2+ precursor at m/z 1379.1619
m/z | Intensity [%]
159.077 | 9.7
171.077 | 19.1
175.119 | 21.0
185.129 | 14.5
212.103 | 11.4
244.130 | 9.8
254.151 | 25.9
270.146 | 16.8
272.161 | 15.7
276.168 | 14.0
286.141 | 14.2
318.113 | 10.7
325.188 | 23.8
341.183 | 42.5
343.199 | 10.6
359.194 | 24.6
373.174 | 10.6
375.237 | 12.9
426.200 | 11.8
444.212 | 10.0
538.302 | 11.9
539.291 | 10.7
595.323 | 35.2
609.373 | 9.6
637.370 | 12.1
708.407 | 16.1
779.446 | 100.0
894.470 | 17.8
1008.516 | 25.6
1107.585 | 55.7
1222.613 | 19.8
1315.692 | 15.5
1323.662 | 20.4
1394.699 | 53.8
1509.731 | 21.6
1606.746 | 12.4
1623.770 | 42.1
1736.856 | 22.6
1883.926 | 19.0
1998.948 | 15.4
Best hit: LASAVDAMDFINDATDVNDALGYVTR (99%)
PTMs: none; Mass error: +4.7 ppm; Matched intensity: 79%; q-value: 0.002; Protein: Collagen alpha-1(VI) chain (COL6A1, P12109); Species: Homo sapiens
Matched peaks:
ion	m/z
y1	175.119
y2	276.168
y3	375.237
y4	538.302
y5	595.323
y6	708.407
y7	779.446
y8	894.470
y9	1008.516
y10	1107.585
y11	1222.613
y12	1323.662
y13	1394.699
y14	1509.731
y15	1623.770
y16	1736.856
y17	1883.926
y18	1998.948
b2	185.129
b3	272.161
b4	343.199
y15-NH3	1606.746
b3-H2O	254.151
b4-H2O	325.188
b6-H2O	539.291
AS internal	159.077
AVD internal	286.141
DAM internal	318.113
SAVD internal	373.174

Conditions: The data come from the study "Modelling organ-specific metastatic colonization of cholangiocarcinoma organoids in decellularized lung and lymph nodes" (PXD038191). The analysed material came from Homo sapiens. Sample conditions: material: decellularized lung tissue. Enzymatic digestion was performed using trypsin. Run on Orbitrap Fusion Lumos, fragmented with HCD.